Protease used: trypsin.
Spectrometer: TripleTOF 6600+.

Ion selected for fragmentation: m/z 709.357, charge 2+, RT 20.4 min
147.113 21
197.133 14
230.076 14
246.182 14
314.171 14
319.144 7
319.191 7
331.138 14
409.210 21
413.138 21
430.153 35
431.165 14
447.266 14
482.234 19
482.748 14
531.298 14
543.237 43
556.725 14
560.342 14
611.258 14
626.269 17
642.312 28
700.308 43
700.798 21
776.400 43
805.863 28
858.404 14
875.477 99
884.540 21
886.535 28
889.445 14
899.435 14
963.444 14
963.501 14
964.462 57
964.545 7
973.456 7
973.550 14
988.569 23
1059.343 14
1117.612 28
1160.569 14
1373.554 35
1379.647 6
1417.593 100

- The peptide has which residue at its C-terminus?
  Lysine, i.e. K.

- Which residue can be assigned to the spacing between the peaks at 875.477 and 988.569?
  Peak-to-peak difference 113.092; matches leucine or isoleucine (L/I), residue mass 113.084.

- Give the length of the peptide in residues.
  Residues: 13.

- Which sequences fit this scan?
  DNAELVSELQTAK
Confidence: highly likely
Close rivals: -

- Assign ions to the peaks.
  875.48: y8, 543.24: b5, 776.40: y7, 430.15: b4, 642.31: b6, 1117.61: y10, 988.57: y9, 147.11: y1, 413.14: b4-NH3, 230.08: b2, 314.17: int. AEL, 560.34: y5, 319.19: y3